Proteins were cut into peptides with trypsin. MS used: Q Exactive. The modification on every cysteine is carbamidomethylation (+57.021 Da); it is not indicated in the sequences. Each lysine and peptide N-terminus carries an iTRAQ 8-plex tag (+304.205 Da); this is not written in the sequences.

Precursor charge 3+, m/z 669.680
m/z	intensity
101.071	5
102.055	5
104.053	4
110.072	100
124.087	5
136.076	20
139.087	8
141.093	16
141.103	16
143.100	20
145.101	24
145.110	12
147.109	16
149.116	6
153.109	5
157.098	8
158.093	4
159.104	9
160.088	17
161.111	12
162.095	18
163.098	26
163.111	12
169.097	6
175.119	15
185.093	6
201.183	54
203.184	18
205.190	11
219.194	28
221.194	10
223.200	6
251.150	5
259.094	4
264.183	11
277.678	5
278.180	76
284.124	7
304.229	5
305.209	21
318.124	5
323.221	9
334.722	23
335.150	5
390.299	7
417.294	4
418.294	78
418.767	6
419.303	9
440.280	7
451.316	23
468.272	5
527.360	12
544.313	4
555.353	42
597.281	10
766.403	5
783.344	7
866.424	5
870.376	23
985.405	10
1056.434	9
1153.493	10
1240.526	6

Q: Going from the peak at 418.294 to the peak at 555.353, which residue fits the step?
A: Difference 137.059, in line with histidine (H) (residue mass 137.059).

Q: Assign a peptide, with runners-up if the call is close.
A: LHLVSPADSGEYVCR [confident, 99%]

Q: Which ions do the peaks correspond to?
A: 102.055 imm E, 110.072 imm H, 136.076 imm Y, 141.103 int PA-CO, 157.098 int SP-CO, 158.093 y1-NH3, 169.097 int PA, 175.119 y1, 185.093 int SP, 251.150 int HL, 278.180 b2 2+, 284.124 int PAD, 318.124 y2-NH3, 334.722 b3 2+, 335.150 y2, 390.299 a1, 418.294 b1, 418.767 b5-H2O 2+, 527.360 a2, 555.353 b2, 597.281 y4, 783.344 y6, 870.376 y7, 985.405 y8, 1056.434 y9, 1153.493 y10, 1240.526 y11

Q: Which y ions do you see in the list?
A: y1, y2, y4, y6, y7, y8, y9, y10 and y11.

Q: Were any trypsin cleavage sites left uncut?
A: Missed sites: 0.

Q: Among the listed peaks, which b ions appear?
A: b1, b2 and b3.